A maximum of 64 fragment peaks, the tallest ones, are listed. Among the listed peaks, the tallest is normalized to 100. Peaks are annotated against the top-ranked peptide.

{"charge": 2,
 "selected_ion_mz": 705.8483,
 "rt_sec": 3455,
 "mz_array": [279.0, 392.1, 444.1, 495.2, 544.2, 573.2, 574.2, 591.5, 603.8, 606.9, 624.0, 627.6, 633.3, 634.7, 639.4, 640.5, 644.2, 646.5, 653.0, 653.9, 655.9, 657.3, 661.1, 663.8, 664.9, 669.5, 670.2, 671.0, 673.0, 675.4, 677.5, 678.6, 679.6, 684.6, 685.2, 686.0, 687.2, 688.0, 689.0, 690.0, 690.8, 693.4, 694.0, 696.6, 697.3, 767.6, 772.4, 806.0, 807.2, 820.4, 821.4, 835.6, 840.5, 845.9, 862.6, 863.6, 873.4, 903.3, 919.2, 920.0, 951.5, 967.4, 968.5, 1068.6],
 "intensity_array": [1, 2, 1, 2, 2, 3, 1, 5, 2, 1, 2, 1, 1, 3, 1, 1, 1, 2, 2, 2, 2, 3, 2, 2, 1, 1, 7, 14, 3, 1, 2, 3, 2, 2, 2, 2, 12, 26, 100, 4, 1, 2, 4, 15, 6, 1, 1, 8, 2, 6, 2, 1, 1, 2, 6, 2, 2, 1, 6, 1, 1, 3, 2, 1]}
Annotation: [(696.6, "precursor-18(2+)"), (820.4, "y7"), (967.4, "y8"), (573.2, "b5-18"), (657.3, "y6"), (968.5, "y8 isotope"), (821.4, "y7 isotope")]
Candidates, best first: {"DINTFYLENGPK": "fairly high"}
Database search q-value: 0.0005 | Order not fixed by the main ion series: D1-T4, L7-K12

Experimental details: Proteins were cut into peptides with trypsin. Tandem mass spectra were obtained by CID. Low-resolution MS/MS; allow 0.5 m/z on fragment masses.